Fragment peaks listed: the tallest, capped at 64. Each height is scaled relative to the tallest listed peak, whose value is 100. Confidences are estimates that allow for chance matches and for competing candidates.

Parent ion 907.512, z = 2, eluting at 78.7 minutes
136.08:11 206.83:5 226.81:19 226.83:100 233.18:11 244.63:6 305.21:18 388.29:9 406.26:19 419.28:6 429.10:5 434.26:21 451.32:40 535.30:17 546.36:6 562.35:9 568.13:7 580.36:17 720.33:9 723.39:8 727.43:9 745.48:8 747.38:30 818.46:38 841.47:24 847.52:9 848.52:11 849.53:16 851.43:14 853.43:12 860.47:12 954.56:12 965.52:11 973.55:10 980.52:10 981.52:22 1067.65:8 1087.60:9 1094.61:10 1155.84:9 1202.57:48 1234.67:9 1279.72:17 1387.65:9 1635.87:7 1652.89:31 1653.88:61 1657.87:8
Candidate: (tmtpro)-ETPDLLNFEK(tmtpro) (very strong, 99%)
Calculated monoisotopic mass: 1813.0119 Da
Share of listed intensity explained: 34%
Backbone bonds with an ion: 8 of 9
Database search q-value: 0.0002
Order not fixed by the main ion series: P3-D4
Fragment assignments: {"305.21": "whole tag", "406.26": "a(1)", "434.26": "b(1)", "451.32": "y(1)", "535.30": "b(2)", "562.35": "y(2)-H2O", "580.36": "y(2)", "727.43": "y(3)", "747.38": "b(4)", "841.47": "y(4)", "860.47": "b(5)", "954.56": "y(5)", "973.55": "b(6)", "1067.65": "y(6)", "1087.60": "b(7)", "1234.67": "b(8)", "1279.72": "y(8)"}
Probable second peptide in the scan: (tmtpro)-EVGLDYLQLGQPANSLSGGESQR (3+, m/z 908.13): y(7) 720.33, b(5) 818.46, b(6) 981.52, b(7) 1094.61, y(12) 1202.57, y(14) 1387.65

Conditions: The protein sample was treated with trypsin for digestion. Run on Orbitrap Fusion Lumos.